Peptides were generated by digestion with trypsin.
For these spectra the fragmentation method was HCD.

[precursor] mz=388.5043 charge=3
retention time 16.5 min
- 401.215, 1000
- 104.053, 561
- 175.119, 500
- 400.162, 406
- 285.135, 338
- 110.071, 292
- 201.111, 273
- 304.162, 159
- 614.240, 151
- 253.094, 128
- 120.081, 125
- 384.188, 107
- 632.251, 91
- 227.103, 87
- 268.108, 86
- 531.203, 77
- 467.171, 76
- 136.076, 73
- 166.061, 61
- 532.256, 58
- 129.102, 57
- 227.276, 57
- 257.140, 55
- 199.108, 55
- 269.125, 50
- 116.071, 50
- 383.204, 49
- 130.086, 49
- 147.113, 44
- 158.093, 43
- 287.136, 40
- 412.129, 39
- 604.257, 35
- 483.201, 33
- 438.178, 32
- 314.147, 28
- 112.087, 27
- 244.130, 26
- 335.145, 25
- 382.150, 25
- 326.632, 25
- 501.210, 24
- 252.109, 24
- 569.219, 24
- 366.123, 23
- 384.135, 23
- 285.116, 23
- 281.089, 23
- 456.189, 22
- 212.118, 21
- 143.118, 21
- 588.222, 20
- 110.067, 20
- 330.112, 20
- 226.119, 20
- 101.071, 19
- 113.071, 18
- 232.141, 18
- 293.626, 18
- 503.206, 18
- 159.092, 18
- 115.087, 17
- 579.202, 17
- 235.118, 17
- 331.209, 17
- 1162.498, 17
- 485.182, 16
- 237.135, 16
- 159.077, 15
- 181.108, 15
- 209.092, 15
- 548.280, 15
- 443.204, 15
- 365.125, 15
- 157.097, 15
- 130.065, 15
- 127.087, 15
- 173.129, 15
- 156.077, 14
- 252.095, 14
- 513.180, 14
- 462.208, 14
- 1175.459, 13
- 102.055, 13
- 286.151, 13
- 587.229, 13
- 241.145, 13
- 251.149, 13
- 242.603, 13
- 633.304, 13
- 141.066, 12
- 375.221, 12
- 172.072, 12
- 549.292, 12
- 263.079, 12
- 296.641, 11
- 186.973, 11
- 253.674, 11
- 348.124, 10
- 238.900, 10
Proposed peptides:
1) FHDMTMPER, probability 0.99
Elemental formula: C49H74N14O15S2 | Theoretical neutral mass: 1162.4899 Da | Error: +1.0 ppm | Backbone bonds with an ion: 7 of 8 | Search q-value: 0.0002 | Precursor neutral mass: 1162.491 Da | Peptide ends: one end was not made by the enzyme | Order taken from the database: F1-H2
Peak annotations: 102.06 imm. E | 104.05 imm. M | 110.07 imm. H | 112.09 imm. R-NH3 | 120.08 imm. F | 158.09 y1-NH3 | 175.12 y1 | 199.11 internal PE-CO | 201.11 y3(2+) | 209.09 internal PE-H2O | 227.10 internal PE | 253.09 internal HD | 257.14 a2 | 285.14 b2 | 286.15 y2-H2O | 287.14 y2-NH3 | 304.16 y2 | 330.11 internal DMT-H2O | 348.12 internal DMT | 382.15 b6(2+) | 383.20 y3-H2O | 384.14 internal HDM | 384.19 y3-NH3 | 400.16 b3 | 401.22 y3 | 485.18 internal HDMT | 503.21 a4 | 531.20 b4 | 532.26 y4 | 604.26 a5 | 614.24 b5-H2O | 632.25 b5 | 633.30 y5